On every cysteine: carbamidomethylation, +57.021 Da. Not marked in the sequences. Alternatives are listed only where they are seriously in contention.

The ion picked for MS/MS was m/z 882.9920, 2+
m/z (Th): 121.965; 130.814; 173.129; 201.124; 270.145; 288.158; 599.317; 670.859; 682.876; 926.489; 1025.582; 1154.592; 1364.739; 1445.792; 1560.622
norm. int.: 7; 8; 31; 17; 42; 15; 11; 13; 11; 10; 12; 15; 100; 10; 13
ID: SISLPLEVVLN(deam)HSEVK - fairly confident, 85%
Modified residues: deamidation on N11
Monoisotopic mass: 1763.9669 Da
Matched intensity: 84%
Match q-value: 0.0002
Source protein: Translation initiation factor eIF2B subunit epsilon (LOC113508379, A0A7E5X1X5)
Protein positions: 193-208
Protein's organism: Trichoplusia ni
Neutral mass: 1763.969 Da
Fragment annotation:
m/z 1364.739: y12
m/z 270.145: b3-H2O
m/z 173.129: a2
m/z 201.124: b2
m/z 288.158: b3
m/z 1154.592: y10
m/z 1025.582: y9
m/z 599.317: y5
m/z 682.876: y12^2+
m/z 926.489: y8

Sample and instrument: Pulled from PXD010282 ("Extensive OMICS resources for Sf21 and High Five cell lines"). Species in the dataset: Spodoptera frugiperda and Trichoplusia ni. Conditions of this sample: strain: High Five; material: cells; extract: tryptic peptides, high pH reversed-phase prefractionated; method: MaxQuant Andromeda peak list, HCD FTMS. Protein digestion was performed with trypsin. Fragment peaks have been charge-reduced to 1+ wherever their charge could be determined.